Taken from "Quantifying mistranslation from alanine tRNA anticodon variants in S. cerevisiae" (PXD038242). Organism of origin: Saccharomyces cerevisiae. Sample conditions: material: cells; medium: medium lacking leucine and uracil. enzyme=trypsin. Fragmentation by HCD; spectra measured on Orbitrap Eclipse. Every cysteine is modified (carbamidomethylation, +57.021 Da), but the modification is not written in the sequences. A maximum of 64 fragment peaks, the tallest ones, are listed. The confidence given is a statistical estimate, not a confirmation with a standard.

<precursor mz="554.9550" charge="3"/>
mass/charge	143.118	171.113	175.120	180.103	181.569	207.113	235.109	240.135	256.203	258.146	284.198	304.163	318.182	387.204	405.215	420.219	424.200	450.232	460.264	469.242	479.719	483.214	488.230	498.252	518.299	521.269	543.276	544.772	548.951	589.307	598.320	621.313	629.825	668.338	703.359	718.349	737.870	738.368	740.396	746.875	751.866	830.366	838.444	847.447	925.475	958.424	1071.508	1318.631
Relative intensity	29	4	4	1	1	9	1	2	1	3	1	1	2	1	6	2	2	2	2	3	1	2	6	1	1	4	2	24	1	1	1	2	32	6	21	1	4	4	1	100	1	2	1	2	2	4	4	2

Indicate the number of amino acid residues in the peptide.
Length: 13 residues.

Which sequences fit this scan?
GISFK(ac)LQEEERER, high

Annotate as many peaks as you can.
143.118 is a2+ | 171.113 is b2+ | 175.120 is y1+ | 207.113 is SF-CO internal | 235.109 is SF internal | 240.135 is b3-H2O+ | 256.203 is K(ac)L-CO internal | 258.146 is b3+ | 284.198 is K(ac)L internal | 304.163 is y2+ | 318.182 is FK(ac) internal | 387.204 is b4-H2O+ | 405.215 is b4+ | 424.200 is y6++ | 460.264 is y3+ | 469.242 is y10+++ | 479.719 is y7-NH3++ | 488.230 is y7++ | 498.252 is y11+++ | 518.299 is ISFK(ac) internal | 544.772 is y8++ | 548.951 is precursor-H2O+++ | 589.307 is y4+ | 621.313 is y9-NH3++ | 629.825 is y9++ | 703.359 is y10++ | 718.349 is y5+ | 737.870 is y11-H2O++ | 738.368 is y11-NH3++ | 746.875 is y11++ | 830.366 is y6-NH3+ | 958.424 is y7-NH3+ | 1071.508 is y8-NH3+